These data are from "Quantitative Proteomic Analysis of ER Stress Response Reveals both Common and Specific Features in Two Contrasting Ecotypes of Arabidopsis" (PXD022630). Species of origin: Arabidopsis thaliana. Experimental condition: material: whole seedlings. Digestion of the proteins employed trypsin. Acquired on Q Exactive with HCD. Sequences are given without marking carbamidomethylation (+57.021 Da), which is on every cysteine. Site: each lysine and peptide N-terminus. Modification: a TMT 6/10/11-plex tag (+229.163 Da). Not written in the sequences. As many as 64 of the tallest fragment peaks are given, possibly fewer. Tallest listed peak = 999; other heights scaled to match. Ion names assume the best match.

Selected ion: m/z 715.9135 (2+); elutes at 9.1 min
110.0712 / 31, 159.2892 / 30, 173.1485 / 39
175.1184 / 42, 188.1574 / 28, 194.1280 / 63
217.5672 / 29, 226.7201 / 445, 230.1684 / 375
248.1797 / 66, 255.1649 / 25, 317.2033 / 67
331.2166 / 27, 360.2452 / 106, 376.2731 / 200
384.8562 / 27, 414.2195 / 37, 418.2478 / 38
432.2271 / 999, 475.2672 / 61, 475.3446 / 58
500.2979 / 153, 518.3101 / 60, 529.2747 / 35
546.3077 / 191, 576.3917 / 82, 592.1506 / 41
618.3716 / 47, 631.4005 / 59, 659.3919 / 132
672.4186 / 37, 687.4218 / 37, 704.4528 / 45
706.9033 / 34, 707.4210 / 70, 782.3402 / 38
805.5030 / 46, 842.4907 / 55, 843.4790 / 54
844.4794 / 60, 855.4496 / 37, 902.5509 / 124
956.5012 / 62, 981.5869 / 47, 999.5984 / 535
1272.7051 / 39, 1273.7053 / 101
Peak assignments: 376.2731 is y1 +K; 475.3446 is y2 +V; 576.3917 is y3 +T; 704.4528 is y4 +Q; 805.5030 is y5 +T; 902.5509 is y6 +P; 999.5984 is y7 +P; 500.2979 is y7^2; 317.2033 is b1 +S; 432.2271 is b2 +D; 529.2747 is b3 +P; 855.4496 is b6 +PTQ; 956.5012 is b7 +T; 687.4218 is y4-17; 981.5869 is y7-18; 414.2195 is b2-18; 706.9033 is p-18^2; 707.4210 is p-17^2; 230.1684 is cleaved tag
Proposed peptides:
1. SDPPTQTVK 99%
Modifications: only the fixed ones; Chemical formula: C57[13C]8H109N13[15N]2O20; Backbone bonds with an ion: 8 of 8